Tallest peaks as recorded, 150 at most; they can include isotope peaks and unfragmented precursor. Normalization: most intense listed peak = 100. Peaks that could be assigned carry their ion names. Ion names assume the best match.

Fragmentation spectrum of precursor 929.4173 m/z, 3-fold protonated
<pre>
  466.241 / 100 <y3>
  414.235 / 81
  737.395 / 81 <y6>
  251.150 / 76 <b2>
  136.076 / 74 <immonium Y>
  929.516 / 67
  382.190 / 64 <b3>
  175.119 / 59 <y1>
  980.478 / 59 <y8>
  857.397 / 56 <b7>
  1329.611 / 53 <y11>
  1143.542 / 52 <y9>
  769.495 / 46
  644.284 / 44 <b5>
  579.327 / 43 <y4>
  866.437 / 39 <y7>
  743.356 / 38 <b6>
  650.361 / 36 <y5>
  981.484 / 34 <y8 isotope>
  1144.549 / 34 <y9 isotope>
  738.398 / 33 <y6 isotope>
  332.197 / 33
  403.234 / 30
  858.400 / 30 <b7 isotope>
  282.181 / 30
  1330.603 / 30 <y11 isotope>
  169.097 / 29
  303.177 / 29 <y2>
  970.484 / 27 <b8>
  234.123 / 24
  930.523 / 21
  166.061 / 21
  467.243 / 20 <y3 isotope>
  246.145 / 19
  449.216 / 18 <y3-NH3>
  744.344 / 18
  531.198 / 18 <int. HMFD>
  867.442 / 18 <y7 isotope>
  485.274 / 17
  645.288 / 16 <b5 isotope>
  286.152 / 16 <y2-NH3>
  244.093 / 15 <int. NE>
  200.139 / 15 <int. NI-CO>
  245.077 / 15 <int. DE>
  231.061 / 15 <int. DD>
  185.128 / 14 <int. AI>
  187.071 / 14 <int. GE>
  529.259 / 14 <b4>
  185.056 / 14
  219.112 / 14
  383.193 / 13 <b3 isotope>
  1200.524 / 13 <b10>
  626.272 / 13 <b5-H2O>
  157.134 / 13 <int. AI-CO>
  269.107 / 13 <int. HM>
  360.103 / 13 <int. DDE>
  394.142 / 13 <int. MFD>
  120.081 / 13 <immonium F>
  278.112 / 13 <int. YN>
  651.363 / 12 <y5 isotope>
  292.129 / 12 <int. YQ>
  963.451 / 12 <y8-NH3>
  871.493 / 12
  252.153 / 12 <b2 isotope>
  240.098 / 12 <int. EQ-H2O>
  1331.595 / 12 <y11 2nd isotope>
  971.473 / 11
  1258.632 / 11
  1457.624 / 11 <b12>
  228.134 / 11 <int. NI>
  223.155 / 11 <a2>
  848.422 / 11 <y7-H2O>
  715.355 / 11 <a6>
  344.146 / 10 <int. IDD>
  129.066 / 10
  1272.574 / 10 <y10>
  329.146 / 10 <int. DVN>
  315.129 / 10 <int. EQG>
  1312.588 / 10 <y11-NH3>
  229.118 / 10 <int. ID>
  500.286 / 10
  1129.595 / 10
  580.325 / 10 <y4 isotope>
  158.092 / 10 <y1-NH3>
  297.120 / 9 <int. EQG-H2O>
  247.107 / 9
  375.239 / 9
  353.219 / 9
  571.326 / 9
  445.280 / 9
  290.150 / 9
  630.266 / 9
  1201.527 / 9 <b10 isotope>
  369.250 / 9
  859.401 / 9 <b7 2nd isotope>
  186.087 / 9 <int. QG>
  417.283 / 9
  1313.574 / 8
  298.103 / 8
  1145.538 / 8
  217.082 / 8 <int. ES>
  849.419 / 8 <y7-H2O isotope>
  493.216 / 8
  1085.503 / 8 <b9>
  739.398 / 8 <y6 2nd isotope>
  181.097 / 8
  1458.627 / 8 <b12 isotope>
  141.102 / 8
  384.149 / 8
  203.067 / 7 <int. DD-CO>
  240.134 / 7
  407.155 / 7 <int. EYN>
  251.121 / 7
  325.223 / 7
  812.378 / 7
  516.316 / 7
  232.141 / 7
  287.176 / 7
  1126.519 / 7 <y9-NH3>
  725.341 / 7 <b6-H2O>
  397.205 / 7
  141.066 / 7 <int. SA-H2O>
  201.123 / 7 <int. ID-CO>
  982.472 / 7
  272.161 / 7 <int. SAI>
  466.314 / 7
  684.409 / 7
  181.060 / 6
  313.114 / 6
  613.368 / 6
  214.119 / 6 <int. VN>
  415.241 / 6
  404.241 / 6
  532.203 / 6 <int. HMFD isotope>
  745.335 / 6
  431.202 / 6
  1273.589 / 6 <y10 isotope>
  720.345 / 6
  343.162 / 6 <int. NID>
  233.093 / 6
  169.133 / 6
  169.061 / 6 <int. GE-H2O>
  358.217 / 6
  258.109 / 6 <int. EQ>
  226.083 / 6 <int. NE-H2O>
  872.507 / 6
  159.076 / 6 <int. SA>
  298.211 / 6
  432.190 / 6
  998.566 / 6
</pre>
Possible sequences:
1. IHMFDVNIDDEQGEYNESAIYQR (prob. 99%)
Modifications: none
Elemental formula: C120H176N32O43S
Precursor mass error: +0.4 ppm
Organism: Proteus mirabilis
Order taken from the database: I1-H2, E11-Q12

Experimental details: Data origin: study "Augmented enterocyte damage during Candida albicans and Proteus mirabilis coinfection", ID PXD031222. Organisms in this study: Candida albicans and Proteus mirabilis HI4320. The sample: strain: HI4320; medium: KBM cell culture medium; treatment: none (unconditioned medium); time: 5 h. Proteolysis: trypsin. The experiment used Q Exactive HF as its mass spectrometer.